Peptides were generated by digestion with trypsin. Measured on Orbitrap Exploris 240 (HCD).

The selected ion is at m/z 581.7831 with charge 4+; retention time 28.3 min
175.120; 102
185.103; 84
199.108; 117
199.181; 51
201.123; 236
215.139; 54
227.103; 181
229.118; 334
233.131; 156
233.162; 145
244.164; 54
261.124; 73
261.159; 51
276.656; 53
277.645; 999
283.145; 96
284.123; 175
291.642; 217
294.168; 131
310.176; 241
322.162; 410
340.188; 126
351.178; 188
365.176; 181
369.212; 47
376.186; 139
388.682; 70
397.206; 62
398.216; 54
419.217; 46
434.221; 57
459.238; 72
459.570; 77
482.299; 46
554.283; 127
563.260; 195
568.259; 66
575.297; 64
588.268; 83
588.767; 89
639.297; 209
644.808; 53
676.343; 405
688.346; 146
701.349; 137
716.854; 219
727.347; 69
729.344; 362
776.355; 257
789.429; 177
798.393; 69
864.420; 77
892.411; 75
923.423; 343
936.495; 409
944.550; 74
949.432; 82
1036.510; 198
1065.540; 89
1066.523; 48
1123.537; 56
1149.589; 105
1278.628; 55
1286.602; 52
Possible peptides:
#1 [Formyl]-RHPYFYGPELLFHAEEYK (prob. 0.70)
Precursor neutral mass: 2323.103 Da
What each peak is: y2 (310.176) | y4 (568.259) | y5 (639.297) | y6 (776.355) | y6^2 (388.682) | y7 (923.423) | y8 (1036.510) | y9 (1149.589) | y9^2 (575.297) | y10 (1278.628) | y11^2 (688.346) | y11^3 (459.238) | y12^2 (716.854) | y13^2 (798.393) | b1 (185.103) | b2 (322.162) | b3 (419.217) | b4^2 (291.642) | b5 (729.344) | b5^2 (365.176) | b6 (892.411) | b7 (949.432) | b9^2 (588.268) | b10^2 (644.808) | b11^2 (701.349) | a2 (294.168) | int PE-CO (199.108) | int PE (227.103) | int LF-CO (233.162) | int PY (261.124) | int LF (261.159) | int GPE (284.123) | int PEL (340.188) | int GPEL (397.206) | int LFH (398.216) | y11^3 13C (459.570) | b9^2 13C (588.767)